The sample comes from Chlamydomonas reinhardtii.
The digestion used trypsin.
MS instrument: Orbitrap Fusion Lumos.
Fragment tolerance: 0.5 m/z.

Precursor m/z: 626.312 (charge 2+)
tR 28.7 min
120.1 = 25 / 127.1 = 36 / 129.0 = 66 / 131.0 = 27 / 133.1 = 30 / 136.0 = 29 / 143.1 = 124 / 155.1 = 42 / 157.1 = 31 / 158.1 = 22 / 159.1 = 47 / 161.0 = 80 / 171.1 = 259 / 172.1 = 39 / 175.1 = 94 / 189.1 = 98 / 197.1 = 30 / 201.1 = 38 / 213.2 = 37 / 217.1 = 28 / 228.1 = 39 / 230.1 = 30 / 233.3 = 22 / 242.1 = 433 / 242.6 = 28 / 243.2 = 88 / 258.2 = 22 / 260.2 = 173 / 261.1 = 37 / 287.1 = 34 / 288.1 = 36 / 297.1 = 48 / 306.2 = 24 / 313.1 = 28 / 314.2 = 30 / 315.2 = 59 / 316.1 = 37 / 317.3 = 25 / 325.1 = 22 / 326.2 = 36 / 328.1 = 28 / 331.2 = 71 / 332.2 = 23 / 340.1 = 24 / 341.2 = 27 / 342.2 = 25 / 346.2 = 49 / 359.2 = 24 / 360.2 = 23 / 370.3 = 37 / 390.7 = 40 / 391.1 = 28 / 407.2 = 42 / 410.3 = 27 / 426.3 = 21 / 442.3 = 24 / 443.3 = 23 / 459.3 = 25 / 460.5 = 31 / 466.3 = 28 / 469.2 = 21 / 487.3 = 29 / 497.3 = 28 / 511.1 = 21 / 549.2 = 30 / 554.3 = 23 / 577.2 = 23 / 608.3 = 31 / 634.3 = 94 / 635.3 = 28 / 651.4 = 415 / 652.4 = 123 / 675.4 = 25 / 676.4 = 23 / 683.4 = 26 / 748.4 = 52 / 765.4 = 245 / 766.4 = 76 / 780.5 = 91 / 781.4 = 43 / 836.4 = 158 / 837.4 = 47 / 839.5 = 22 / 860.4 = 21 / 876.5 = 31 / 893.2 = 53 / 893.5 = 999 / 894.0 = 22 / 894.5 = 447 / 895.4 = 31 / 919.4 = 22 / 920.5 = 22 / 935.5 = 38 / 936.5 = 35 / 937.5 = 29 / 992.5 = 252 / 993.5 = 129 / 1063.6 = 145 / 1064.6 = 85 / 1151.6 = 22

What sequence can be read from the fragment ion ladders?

The precursor appears at m/z 626.312 with charge 2+; its neutral mass is 1250.609 Da.

y series, read from the C-terminus, beginning at water plus a proton (19.018):
y1 175.1: +156.1 = R
y2 306.2: +131.1 = M
y3 407.2: +101.0 = T
y4 554.3: +147.1 = F
y5 651.4: +97.1 = P
y6 765.4: +114.0 = N
y7 836.4: +71.0 = A
y8 893.5: +57.1 = G
y9 992.5: +99.0 = V
y10 1063.6: +71.1 = A
How far from the last y ion to MH+? 188.0 = perhaps G + M, or S + T (order unknown)

Series: b; read from: N-terminus; start: a proton (1.007):
b2 189.1: +188.1 = perhaps G + M, or S + T (order unknown)
b3 260.2: +71.1 = A
b4 359.2: +99.0 = V
b(n) 487.3: +128.1 = perhaps K/Q, or A + G (order unknown)

From these steps alone: {188.1}AVGANPFTMR.

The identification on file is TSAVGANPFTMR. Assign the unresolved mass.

TS accounts for the 188.1 gap (calc. 188.080).
Calculated mass 1250.608 Da; observed 1250.609 Da.

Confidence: 99%
Peak identities: 893.5: y_8; 242.1: b_3-H2O; 651.4: y_5; 171.1: b_2-H2O; 992.5: y_9; 765.4: y_6; 260.2: b_3; 836.4: y_7; 1063.6: y_10; 993.5: y_9 isotope; 652.4: y_5 isotope; 189.1: b_2; 634.3: y_5-NH3; 175.1: y_1; 1064.6: y_10 isotope; 161.0: a_2; 766.4: y_6 isotope; 331.2: a_4; 748.4: y_6-NH3; 837.4: y_7 isotope; 407.2: y_3; 288.1: y_2-H2O; 157.1: y_1-H2O; 487.3: b_6; 635.3: y_5-NH3 isotope; 341.2: b_4-H2O; 459.3: a_6; 120.1: imm. F; 359.2: b_4; 306.2: y_2; 554.3: y_4; 469.2: b_6-H2O